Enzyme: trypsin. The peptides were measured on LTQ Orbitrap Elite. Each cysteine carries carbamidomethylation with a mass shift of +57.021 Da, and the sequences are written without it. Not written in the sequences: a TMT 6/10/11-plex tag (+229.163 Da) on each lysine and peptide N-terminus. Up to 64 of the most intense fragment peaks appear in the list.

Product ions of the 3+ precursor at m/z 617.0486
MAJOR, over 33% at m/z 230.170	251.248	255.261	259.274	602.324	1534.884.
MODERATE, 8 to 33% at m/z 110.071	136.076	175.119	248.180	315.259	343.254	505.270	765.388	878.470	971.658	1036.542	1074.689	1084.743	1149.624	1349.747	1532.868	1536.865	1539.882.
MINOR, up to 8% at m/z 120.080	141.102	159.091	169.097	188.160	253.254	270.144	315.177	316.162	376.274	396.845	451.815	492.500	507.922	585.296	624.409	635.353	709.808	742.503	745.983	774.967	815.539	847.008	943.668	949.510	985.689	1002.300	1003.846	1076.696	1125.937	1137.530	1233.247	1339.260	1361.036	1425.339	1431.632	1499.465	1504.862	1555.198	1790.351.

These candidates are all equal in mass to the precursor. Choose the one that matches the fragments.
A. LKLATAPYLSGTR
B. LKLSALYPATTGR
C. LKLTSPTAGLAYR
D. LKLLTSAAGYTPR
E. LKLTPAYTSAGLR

The answer is LKLSALYPATTGR, option B. b and y ions that find a matching peak: 5 for A, 12 for B, 4 for C, 4 for D and 4 for E.

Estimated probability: 0.99
Fragment matches:
y1: 175.119
y5: 505.270
y6: 602.324
y7: 765.388
y8: 878.470
y9: 949.510
y10: 1036.542
y11: 1149.624
b1: 343.254
b5: 971.658
b6: 1084.743
b7++: 624.409
y3-H2O: 315.177
y3-NH3: 316.162
y6-NH3: 585.296
a1: 315.259
a5: 943.668
PAT internal: 270.144
imm(Y): 136.076
cleaved tag: 230.170